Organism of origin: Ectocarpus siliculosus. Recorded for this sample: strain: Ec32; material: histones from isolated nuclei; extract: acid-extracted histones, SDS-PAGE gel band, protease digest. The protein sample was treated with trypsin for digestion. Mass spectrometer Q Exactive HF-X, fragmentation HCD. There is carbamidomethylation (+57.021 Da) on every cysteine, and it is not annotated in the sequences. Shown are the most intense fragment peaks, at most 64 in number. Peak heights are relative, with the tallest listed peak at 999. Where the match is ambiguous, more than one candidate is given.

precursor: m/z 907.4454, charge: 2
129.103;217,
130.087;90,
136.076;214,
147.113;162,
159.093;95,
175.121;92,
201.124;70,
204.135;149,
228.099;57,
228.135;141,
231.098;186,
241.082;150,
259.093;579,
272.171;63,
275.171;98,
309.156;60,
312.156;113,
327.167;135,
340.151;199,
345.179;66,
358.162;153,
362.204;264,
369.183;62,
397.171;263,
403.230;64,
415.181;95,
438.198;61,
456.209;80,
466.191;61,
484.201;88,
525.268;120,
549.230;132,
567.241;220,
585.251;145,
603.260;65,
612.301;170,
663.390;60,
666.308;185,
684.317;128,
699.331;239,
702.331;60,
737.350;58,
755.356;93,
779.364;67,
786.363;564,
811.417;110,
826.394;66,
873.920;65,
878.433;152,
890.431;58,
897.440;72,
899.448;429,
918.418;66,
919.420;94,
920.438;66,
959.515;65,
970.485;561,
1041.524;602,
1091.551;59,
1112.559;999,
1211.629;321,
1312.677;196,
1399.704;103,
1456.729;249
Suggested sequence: EEVGSTVAAALSSSYSAGK
Match confidence: 99%
Lower-ranked matches: none close
Molecular formula: C76H124N20O31; Theoretical neutral mass: 1812.8741 Da; Precursor mass error: +1.2 ppm; Cleavages seen: 17 of 18; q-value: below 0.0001; Source protein: NADH:ubiquinone oxidoreductase complex I (Esi_0013_0187, D8LEE1); Protein positions: 503-521; Species: Ectocarpus siliculosus; Observed mass: 1812.876 Da
Assigned peaks:
y12: 1112.559
y11: 1041.524
b2: 259.093
y8: 786.363
y10: 970.485
y9: 899.448
y13: 1211.629
y4: 362.204
b4-H2O: 397.171
y16: 1456.729
y7: 699.331
y1-H2O: 129.103
Imm-Y: 136.076
b3-H2O: 340.151
y14: 1312.677
a2: 231.098
y6: 612.301
y1: 147.113
b3: 358.162
b2-H2O: 241.082
y2: 204.135
b6-H2O: 585.251
b7-H2O: 684.317
y5: 525.268
y15: 1399.704
y3: 275.171
b4: 415.181
b8-H2O: 755.356
y1-NH3: 130.087
b5-H2O: 484.201
b10-H2O: 897.440
internal-TV: 201.124
y4-NH3: 345.179
b9-H2O: 826.394
b6: 603.260
b7: 702.331